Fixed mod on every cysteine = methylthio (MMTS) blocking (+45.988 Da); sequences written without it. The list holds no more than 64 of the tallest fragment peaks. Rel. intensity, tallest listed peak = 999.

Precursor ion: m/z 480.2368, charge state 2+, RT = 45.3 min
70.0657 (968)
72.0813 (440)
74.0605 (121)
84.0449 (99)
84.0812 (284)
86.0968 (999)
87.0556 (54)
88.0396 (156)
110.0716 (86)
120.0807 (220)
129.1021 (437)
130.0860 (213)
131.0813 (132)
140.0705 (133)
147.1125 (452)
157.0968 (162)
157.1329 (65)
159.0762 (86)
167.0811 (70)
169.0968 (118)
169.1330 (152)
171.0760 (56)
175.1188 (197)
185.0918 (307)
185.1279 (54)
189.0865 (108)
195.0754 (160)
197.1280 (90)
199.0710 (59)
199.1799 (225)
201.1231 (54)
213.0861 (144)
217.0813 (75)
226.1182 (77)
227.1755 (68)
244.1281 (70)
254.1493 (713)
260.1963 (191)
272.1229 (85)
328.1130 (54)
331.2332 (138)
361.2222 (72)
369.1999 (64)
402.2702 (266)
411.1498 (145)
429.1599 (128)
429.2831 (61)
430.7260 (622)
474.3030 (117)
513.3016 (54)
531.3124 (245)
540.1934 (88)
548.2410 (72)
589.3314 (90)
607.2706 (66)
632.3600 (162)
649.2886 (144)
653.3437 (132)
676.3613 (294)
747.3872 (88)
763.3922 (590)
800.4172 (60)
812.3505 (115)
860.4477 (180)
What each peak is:
immonium T 74.0605
a1 84.0449
immonium K-NH3 84.0812
immonium L/I 86.0968
immonium D 88.0396
y1-H2O 129.1021
y1-NH3 130.0860
y1 147.1125
a2 185.0918
b2-H2O 195.0754
b2 213.0861
y2 260.1963
int. EAA 272.1229
b3 328.1130
y3 331.2332
y4 402.2702
b4-H2O 411.1498
b4 429.1599
y5-H2O 513.3016
y5 531.3124
b5-H2O 540.1934
y6 632.3600
y7 747.3872
Ranked matches:
  (-17.03)-QTDTEAAIK, probability 0.99
Modifications: cyclisation to pyroglutamate on the N-terminus
Molecular formula: C40H66N10O17
Calculated monoisotopic mass: 958.4607 Da
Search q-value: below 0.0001
Order not fixed by the main ion series: Q1-T2
Likely interfering peptide: VPSSDIVSR [z=2] - y1 175.1188, b2 197.1280, y4 474.3030, y5 589.3314, y6 676.3613, y7 763.3922, y8 860.4477

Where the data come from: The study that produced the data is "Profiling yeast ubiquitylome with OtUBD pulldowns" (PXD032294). Taxonomy: Saccharomyces cerevisiae. Sample conditions: material: whole cell lysate, affinity pulldown eluate; medium: YPD; time: mid-exponential phase. Enzyme used for proteolysis: trypsin. What were the spectra measured on? Q Exactive.